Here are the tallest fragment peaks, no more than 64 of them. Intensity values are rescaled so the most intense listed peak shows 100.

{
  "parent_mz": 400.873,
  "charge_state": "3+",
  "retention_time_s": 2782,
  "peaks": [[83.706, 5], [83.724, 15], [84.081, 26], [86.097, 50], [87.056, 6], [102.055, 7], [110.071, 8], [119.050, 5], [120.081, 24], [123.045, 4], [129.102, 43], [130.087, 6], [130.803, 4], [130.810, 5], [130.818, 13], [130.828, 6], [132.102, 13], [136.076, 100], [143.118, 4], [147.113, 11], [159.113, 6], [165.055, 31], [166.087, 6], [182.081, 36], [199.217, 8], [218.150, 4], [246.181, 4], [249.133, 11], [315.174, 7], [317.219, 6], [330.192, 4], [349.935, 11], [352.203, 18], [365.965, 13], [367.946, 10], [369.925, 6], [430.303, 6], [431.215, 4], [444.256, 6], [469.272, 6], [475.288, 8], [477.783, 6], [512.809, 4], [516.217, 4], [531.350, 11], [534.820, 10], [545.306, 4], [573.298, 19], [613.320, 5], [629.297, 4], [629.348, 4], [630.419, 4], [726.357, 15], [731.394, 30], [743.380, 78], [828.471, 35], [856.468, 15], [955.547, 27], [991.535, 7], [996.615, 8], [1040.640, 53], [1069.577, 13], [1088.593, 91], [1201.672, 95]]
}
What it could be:
- KVYTHNLYY, probability 99%
Modified residues: none
Theoretical neutral mass: 1199.5975 Da
Backbone bonds with an ion: 4 of 8
Precursor neutral mass: 1199.597 Da
Order not fixed by the main ion series: K1-H5
Peak assignments: {"84.081": "imm(K-NH3)", "86.097": "imm(L/I)", "87.056": "imm(N)", "110.071": "imm(H)", "136.076": "imm(Y)", "182.081": "y1", "315.174": "b5^2", "516.217": "int. YTHN", "726.357": "b6-NH3", "743.380": "b6", "828.471": "a7", "856.468": "b7"}

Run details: The sample was prepared from Homo sapiens. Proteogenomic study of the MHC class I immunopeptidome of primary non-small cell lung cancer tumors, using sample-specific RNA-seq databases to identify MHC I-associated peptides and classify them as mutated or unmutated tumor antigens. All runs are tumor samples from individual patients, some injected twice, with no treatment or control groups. Recorded for this sample: material: lung tumor tissue; clinical group: non-small cell lung carcinoma; extract: MHC class I immunoprecipitation (W6/32), eluted peptides. Undigested sample; no protease applied. MS instrument: orbitrap.